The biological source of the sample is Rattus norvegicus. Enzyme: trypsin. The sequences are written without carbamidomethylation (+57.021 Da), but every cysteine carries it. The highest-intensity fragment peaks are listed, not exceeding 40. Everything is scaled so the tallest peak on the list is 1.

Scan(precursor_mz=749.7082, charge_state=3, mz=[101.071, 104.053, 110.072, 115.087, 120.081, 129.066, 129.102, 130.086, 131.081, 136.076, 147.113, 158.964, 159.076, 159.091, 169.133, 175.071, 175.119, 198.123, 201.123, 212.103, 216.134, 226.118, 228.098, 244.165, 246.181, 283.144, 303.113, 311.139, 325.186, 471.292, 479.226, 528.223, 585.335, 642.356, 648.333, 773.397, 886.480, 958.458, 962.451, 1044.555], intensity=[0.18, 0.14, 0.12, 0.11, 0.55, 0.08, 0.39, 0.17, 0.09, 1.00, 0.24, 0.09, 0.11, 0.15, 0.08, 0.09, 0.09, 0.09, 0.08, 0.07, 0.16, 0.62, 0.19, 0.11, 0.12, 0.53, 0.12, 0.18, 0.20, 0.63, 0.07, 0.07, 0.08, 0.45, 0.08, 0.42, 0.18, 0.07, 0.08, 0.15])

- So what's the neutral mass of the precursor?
  With 1.00728 as the proton mass, (m/z − 1.00728) × 3 = 2246.103 Da.

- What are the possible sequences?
  1. YFSKFGDLSSASAIMGNPQVK (confidence 99%)

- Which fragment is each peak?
  m/z 136.08: imm(Y)
m/z 471.29: y4+
m/z 226.12: internal-PQ
m/z 120.08: imm(F)
m/z 283.14: a2+
m/z 642.36: y6+
m/z 773.40: y7+
m/z 129.10: y1-H2O+
m/z 147.11: y1+
m/z 325.19: internal-PQV
m/z 101.07: imm(Q)
m/z 886.48: y8+
m/z 311.14: b2+
m/z 130.09: y1-NH3+
m/z 216.13: internal-SK
m/z 1044.56: y10+
m/z 104.05: imm(M)
m/z 303.11: internal-MGN
m/z 246.18: y2+
m/z 159.08: internal-SA
m/z 131.08: internal-SA-CO
m/z 175.07: internal-SS
m/z 198.12: internal-PQ-CO
m/z 201.12: internal-LS
m/z 585.34: y5+
m/z 212.10: internal-NP
m/z 958.46: b8+